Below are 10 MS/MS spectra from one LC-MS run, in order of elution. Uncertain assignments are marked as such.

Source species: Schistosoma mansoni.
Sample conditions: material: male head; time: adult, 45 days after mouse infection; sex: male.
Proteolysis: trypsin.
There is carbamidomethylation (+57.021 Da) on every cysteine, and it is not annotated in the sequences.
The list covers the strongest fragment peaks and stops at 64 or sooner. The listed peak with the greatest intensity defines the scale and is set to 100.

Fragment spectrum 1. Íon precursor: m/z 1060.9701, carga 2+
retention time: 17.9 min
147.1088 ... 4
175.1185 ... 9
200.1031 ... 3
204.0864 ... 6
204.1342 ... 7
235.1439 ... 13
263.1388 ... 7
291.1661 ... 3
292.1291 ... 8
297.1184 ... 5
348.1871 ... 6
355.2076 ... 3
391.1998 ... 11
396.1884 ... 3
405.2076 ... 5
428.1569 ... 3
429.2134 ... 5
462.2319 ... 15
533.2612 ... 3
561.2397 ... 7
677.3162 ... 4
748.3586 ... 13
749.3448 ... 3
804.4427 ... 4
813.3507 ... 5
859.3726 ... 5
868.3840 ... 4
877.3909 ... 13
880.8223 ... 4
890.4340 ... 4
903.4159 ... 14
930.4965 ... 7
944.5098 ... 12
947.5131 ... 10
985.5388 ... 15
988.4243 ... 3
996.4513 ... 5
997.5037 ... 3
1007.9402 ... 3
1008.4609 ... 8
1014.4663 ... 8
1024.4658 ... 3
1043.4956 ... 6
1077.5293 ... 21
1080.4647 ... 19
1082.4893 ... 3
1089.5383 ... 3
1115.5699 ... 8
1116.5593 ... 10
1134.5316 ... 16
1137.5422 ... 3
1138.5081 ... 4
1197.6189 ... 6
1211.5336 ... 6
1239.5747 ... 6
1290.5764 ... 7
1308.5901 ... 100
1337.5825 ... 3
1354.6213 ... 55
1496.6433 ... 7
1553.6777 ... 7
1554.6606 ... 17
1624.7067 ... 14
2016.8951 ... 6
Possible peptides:
1. VYQAGGMPGGMHEASDAGGGSGK, 0.90
What each peak is: 204.1342: y2, 291.1661: y3, 348.1871: y4, 405.2076: y5, 533.2612: y7, 263.1388: b2, 391.1998: b3, 462.2319: b4, 235.1439: a2

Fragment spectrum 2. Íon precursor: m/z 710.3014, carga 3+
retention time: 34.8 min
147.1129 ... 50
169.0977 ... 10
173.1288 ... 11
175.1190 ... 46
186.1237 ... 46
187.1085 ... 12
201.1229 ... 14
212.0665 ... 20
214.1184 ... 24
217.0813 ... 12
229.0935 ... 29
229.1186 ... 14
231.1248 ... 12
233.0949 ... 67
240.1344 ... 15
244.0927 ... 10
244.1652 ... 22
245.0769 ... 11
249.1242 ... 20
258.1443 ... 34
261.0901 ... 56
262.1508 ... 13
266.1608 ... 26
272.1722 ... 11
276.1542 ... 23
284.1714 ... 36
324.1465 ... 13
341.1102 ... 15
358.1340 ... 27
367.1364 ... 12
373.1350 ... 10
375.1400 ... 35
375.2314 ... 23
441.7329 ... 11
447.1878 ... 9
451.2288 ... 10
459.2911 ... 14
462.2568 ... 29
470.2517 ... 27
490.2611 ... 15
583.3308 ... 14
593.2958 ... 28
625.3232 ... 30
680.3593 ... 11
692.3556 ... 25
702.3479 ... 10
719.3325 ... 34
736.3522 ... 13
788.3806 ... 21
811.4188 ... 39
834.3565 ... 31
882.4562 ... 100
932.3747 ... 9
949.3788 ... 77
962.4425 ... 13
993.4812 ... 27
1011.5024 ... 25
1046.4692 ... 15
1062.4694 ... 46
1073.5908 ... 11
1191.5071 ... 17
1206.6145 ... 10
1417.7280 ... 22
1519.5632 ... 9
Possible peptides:
1. KHHM[Oxidation]MGETDEEYYSVEK, 0.45
2. KHHMM[Oxidation]GETDEEYYSVEK, 0.40
The site of the modification is ambiguous.
What each peak is for the leading candidate: 147.1129: y1, 276.1542: y2, 462.2568: y4, 625.3232: y5, 788.3806: y6, 1046.4692: y8, 932.3747: y15++, 266.1608: b2, 258.1443: y2-H2O

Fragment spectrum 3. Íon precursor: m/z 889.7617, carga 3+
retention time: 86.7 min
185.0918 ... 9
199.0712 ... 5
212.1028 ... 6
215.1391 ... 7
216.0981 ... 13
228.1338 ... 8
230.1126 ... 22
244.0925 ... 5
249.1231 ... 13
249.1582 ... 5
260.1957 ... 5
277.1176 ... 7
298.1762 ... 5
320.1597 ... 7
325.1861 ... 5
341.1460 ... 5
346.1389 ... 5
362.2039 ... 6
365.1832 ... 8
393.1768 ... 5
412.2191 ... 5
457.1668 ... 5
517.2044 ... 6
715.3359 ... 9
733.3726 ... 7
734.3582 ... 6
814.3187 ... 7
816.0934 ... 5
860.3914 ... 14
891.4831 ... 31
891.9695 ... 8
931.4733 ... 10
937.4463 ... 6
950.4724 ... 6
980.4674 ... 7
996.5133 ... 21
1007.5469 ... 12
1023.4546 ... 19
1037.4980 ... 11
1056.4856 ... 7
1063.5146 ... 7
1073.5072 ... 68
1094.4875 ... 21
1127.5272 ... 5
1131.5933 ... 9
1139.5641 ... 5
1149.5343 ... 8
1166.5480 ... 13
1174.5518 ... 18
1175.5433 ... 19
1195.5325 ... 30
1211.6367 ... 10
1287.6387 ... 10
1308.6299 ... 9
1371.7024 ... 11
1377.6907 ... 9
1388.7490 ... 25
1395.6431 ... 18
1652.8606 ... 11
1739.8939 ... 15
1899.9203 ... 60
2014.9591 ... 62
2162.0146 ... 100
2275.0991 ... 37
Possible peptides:
1. TGAYLFDCSYTPQRPGTHQVNVR, 0.90
What each peak is: 1007.5469: y9, 1388.7490: y12, 1652.8606: y14, 1739.8939: y15, 1899.9203: y16, 950.4724: y16++, 2014.9591: y17, 2162.0146: y18, 2275.0991: y19, 230.1126: b3, 393.1768: b4, 212.1028: b3-H2O, 365.1832: a4

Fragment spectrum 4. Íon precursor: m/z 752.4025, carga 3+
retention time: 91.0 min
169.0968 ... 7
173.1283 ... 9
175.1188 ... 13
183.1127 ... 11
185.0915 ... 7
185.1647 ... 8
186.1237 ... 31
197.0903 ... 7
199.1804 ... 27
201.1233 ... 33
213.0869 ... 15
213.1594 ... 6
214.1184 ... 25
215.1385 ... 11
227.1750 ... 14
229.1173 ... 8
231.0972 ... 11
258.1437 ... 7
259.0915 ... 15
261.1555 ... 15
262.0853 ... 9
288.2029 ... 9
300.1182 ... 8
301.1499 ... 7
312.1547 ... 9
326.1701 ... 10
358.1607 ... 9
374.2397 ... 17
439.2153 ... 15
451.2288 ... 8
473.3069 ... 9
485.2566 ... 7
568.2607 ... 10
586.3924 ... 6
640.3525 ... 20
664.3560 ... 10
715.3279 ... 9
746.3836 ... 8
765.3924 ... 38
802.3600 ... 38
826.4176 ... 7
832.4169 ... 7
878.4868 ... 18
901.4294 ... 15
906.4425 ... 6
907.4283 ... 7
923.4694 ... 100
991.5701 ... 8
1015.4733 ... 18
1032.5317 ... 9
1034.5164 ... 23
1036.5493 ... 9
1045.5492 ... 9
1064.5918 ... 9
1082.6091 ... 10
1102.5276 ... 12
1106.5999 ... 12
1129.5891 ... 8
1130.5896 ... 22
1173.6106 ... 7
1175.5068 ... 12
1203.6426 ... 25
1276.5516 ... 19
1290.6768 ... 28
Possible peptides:
1. KDHIFLQLSHLPADQLHSR, 0.90
What each peak is: 175.1188: y1, 640.3525: y5, 826.4176: y7, 923.4694: y8, 1036.5493: y9, 1173.6106: y10, 1082.6091: b9, 906.4425: y8-NH3, 1064.5918: b9-H2O, 1032.5317: b18-NH3++

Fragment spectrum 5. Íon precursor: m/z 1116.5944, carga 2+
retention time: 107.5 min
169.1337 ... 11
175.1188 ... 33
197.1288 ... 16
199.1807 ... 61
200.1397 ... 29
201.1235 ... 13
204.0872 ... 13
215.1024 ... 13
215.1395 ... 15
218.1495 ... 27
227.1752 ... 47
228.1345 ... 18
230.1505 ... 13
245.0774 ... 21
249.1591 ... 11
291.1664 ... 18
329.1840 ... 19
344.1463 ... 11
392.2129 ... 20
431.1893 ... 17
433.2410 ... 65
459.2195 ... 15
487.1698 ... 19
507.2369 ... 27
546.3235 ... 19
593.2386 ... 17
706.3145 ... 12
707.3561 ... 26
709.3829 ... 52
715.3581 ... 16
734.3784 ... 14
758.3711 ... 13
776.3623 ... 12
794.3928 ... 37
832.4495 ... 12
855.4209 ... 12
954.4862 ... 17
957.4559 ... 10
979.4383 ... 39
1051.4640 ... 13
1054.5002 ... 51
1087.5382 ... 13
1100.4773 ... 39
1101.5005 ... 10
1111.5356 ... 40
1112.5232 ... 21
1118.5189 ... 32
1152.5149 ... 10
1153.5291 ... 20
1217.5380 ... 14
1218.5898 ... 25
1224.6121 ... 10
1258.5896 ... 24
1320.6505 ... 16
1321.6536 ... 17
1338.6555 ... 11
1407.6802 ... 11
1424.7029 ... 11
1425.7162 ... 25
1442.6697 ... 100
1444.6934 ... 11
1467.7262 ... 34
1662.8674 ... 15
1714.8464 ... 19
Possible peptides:
1. LIVDEPVKDDNSVVYLSQAK, 0.90
What each peak is: 218.1495: y2, 433.2410: y4, 546.3235: y5, 709.3829: y6, 1338.6555: y12, 1662.8674: y15, 227.1752: b2, 200.1397: y2-H2O, 201.1235: y2-NH3, 329.1840: y3-NH3, 1320.6505: y12-H2O, 199.1807: a2, 344.1463: int(VDE), 1321.6536: y12-H2O isotope

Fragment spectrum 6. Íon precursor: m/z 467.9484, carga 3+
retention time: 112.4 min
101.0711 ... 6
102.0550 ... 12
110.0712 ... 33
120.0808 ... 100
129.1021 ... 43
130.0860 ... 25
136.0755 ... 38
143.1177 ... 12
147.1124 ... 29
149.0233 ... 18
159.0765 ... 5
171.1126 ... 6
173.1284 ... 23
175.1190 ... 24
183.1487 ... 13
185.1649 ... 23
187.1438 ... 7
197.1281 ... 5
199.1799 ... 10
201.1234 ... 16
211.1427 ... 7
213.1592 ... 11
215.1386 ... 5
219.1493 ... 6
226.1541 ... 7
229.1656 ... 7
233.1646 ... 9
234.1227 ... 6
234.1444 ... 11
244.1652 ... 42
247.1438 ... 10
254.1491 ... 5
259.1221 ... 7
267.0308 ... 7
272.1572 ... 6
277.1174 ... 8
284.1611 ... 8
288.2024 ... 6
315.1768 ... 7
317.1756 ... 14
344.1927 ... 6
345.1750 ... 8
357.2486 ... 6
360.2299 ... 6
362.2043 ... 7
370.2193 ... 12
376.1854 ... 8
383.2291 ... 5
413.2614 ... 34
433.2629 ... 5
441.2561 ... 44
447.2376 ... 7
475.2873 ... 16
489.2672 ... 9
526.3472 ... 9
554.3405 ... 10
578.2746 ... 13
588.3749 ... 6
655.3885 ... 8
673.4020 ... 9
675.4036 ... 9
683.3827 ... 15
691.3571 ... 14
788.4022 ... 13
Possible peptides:
1. VITSIAAASLLQSK, 0.99
What each peak is: 147.1124: y1, 234.1444: y2, 362.2043: y3, 475.2873: y4, 588.3749: y5, 675.4036: y6, 213.1592: b2, 129.1021: y1-H2O, 130.0860: y1-NH3, 344.1927: y3-H2O, 345.1750: y3-NH3, 383.2291: b4-H2O, 185.1649: a2, 101.0711: immonium Q
Likely interfering peptide: RVNAIEFVIIPK/3 at m/z 466.95, with 244.1652: y2, 357.2486: y3, 370.2193: b3, 441.2561: b4, 554.3405: b5, 683.3827: b6

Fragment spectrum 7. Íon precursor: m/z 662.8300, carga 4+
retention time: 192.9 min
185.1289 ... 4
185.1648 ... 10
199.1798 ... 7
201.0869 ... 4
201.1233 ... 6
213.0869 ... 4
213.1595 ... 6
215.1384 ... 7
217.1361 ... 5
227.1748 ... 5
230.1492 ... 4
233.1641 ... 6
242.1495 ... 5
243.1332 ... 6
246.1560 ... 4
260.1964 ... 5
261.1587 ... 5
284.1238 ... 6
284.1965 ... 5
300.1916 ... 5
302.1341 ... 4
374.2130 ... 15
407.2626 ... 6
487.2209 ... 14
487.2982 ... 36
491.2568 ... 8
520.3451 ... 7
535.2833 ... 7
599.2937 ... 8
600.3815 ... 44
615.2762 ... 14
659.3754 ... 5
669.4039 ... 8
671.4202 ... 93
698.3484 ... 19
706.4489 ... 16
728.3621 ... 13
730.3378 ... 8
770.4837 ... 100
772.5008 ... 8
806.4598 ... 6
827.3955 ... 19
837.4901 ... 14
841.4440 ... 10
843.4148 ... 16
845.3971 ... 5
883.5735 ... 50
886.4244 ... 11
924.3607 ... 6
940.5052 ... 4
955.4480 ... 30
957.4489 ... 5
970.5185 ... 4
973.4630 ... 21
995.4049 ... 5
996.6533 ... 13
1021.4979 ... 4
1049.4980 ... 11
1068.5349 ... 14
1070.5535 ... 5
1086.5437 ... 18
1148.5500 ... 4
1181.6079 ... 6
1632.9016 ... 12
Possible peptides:
1. ATEAAGSGHPTSCASLAEIMSVLFLK, 0.60
2. anything else, 0.40
What each peak is: 260.1964: y2, 407.2626: y3, 520.3451: y4, 706.4489: y6, 837.4901: y7, 302.1341: b3, 284.1238: b3-H2O

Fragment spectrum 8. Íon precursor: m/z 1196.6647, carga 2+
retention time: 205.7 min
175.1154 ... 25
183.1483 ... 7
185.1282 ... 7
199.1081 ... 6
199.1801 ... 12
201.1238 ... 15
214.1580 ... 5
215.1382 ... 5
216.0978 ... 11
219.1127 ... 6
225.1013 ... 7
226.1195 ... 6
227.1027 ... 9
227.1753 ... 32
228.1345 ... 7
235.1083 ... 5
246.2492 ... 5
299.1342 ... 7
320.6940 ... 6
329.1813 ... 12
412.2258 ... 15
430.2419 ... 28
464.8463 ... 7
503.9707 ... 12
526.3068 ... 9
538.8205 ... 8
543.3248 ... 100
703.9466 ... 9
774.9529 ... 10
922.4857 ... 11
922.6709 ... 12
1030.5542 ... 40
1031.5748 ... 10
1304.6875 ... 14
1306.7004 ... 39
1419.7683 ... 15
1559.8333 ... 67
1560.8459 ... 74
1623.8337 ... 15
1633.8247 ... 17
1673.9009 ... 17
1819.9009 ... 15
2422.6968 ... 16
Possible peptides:
1. ILLNTTIGM[Oxidation]IYLTALSDLPSAR, 0.90
What each peak is: 430.2419: y4, 543.3248: y5, 1030.5542: y10, 1306.7004: y12, 1623.8337: y15, 227.1753: b2, 412.2258: y4-H2O, 1559.8333: y15-CH4SO, 199.1801: a2, 185.1282: int(AL), 201.1238: int(LS), 215.1382: int(TI), 216.0978: int(NT), 228.1345: int(LN), 329.1813: int(LNT), 1560.8459: y15-CH4SO isotope

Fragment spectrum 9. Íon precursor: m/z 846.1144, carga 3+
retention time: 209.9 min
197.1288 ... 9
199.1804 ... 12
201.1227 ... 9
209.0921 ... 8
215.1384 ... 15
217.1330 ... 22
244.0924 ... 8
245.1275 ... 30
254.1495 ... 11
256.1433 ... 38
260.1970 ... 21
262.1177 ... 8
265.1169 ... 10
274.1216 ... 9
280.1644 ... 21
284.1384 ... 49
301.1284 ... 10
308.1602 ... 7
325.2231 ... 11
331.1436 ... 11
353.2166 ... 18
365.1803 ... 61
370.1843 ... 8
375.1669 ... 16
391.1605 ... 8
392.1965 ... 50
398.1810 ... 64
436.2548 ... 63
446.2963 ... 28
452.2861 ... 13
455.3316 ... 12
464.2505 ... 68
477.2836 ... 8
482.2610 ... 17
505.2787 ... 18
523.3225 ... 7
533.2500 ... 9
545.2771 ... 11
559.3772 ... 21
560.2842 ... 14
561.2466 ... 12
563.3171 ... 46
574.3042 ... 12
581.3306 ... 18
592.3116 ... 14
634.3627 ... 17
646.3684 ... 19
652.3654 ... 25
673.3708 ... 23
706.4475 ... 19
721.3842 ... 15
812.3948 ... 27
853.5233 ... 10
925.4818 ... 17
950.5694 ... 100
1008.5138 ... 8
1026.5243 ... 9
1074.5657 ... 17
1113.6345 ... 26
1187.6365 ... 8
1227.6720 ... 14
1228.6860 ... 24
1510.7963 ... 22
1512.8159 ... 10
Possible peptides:
1. EPVGVVACITPWNYPFFLSVLK, 0.99
What each peak is: 260.1970: y2, 446.2963: y4, 559.3772: y5, 706.4475: y6, 853.5233: y7, 950.5694: y8, 1113.6345: y9, 1227.6720: y10, 1510.7963: y12, 482.2610: b5, 581.3306: b6, 652.3654: b7, 812.3948: b8, 925.4818: b9, 1026.5243: b10, 215.1384: y4-NH3++, 209.0921: b2-H2O, 308.1602: b3-H2O, 365.1803: b4-H2O, 464.2505: b5-H2O, 563.3171: b6-H2O, 634.3627: b7-H2O, 1008.5138: b10-H2O, 197.1288: int(PV), 201.1227: int(LS), 217.1330: int(PF-CO), 245.1275: int(PF), 254.1495: int(PVG), 256.1433: int(PW-CO), 274.1216: int(CI), 284.1384: int(PW), 301.1284: int(WN), 331.1436: int(VAC), 353.2166: int(PVGV), 375.1669: int(CIT), 392.1965: int(PFF), 398.1810: int(PWN), 452.2861: int(PVGVV), 505.2787: int(PFFL), 523.3225: int(PVGVVA), 561.2466: int(PWNY), 592.3116: int(PFFLS)

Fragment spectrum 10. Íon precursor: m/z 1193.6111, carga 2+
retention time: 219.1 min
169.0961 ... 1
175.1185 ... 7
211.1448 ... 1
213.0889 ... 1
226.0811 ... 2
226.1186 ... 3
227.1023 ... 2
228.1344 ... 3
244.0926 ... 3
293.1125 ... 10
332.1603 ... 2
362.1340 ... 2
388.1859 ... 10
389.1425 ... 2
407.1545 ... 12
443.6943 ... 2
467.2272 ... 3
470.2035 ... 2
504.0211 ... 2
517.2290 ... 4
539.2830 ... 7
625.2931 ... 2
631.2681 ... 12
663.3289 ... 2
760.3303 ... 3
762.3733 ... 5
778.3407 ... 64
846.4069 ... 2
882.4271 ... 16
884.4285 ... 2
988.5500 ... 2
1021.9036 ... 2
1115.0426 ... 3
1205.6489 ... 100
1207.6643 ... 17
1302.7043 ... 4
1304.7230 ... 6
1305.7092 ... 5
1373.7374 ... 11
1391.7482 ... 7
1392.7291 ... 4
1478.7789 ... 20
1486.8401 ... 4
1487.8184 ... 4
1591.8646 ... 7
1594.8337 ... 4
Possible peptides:
1. QLYENFLSSVPLLGSLSAYER, 0.90
What each peak is: 175.1185: y1, 467.2272: y3, 625.2931: y5, 882.4271: y8, 1205.6489: y11, 1304.7230: y12, 1478.7789: y14, 1591.8646: y15, 388.1859: b3-NH3, 517.2290: b4-NH3, 631.2681: b5-NH3, 778.3407: b6-NH3, 211.1448: int(PL), 226.0811: int(EN-H2O), 244.0926: int(EN), 293.1125: int(YE), 389.1425: int(YEN-H2O), 407.1545: int(YEN)